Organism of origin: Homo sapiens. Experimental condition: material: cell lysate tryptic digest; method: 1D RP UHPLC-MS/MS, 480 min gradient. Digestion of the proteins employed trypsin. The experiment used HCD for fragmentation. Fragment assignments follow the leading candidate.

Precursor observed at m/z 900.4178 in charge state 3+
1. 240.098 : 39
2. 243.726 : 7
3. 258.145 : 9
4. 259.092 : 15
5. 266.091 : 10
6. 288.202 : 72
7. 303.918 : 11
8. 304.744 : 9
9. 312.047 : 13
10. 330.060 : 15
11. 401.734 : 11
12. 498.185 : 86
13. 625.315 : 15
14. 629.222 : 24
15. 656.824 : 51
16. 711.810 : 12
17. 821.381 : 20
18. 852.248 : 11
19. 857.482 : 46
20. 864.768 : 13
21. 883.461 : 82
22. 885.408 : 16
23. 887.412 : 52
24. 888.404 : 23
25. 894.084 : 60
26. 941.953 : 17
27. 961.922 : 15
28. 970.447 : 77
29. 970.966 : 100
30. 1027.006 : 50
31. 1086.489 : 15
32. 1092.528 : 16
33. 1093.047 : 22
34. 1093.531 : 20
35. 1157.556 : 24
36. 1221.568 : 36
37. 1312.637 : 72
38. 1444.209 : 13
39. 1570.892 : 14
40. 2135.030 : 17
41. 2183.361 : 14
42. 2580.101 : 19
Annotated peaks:
y2: 288.202
y7: 887.412
y11: 1312.637
y11^2: 656.824
y14^2: 821.381
y15^2: 885.408
y16^2: 941.953
y18^2: 1027.006
y19^2: 1092.528
y21^2: 1221.568
b2-18: 240.098
b4-18: 498.185
b5-18: 629.222
EK internal: 258.145
EE internal: 259.092
Ranking:
  Q(+0.98)QEEMLGLQEEAPAEKPEEEDLR (prob. 0.70)
  QQ(+0.98)EEMLGLQEEAPAEKPEEEDLR (prob. 0.10)
  QQEEMLGLQEEAPAEKPEEEDLR isolated at M+1 (prob. 0.10)
Protein: Zinc finger protein ZPR1 (ZPR1, O75312)
Observed mass: 2698.232 Da